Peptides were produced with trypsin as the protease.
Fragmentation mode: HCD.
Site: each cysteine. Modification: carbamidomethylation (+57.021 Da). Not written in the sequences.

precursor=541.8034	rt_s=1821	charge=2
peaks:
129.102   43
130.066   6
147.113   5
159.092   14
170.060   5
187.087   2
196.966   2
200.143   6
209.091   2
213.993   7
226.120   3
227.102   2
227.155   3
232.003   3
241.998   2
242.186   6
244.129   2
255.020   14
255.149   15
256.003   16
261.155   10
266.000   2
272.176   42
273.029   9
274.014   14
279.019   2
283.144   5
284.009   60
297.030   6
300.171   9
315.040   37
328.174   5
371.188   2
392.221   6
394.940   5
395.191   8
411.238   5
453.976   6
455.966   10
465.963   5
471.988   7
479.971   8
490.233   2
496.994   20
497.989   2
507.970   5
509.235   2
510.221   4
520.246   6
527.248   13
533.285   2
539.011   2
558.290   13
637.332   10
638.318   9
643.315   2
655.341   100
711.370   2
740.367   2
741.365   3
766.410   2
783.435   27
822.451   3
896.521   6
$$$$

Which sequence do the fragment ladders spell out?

The precursor's neutral mass is 1081.592 Da, given m/z 541.8034 and charge 2+.

y ions read from the C-terminal end; the starting point is water plus a proton (19.018):
y1 147.113: +128.095 = K
y2 261.155: +114.042 = N
y 558.290: +297.135 = an unresolved gap
y 655.341: +97.051 = P
y 783.435: +128.094 = K
y 896.521: +113.086 = L/I
From the last y ion to the intact peptide (MH+): 186.08 = W

b series, read from the N-terminus, starting from a proton (1.007):
b2 300.171: +299.164 = a gap (could be L/I + W, in either order)
b 822.451: +522.280 = an unresolved gap
Last b ion to MH+ minus water: 242.14 = a gap (could be E + L/I, or K + N, in either order)

Combined: WLKP[297.135]NK. These steps give only the mass of each gap. L stands for leucine or isoleucine, which have the same mass.

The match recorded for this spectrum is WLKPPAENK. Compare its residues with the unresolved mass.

- PAE: calculated 297.132, observed 297.135
Its calculated mass is 1081.592 Da, and the precursor gives 1081.592.

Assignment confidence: 99%
Annotated peaks:
y1-H2O: 129.102
y1: 147.113
imm. W: 159.092
LK internal: 242.186
y2-NH3: 244.129
y2: 261.155
a2: 272.176
b2: 300.171
y6 2+: 328.174
y7 2+: 392.221
PPAE internal: 395.191
b3-NH3: 411.238
PPAEN internal: 509.235
p-NH3 2+: 533.285
y5: 558.290
y6-H2O: 637.332
y6-NH3: 638.318
y6: 655.341
y7-NH3: 766.410
y7: 783.435
b7: 822.451
y8: 896.521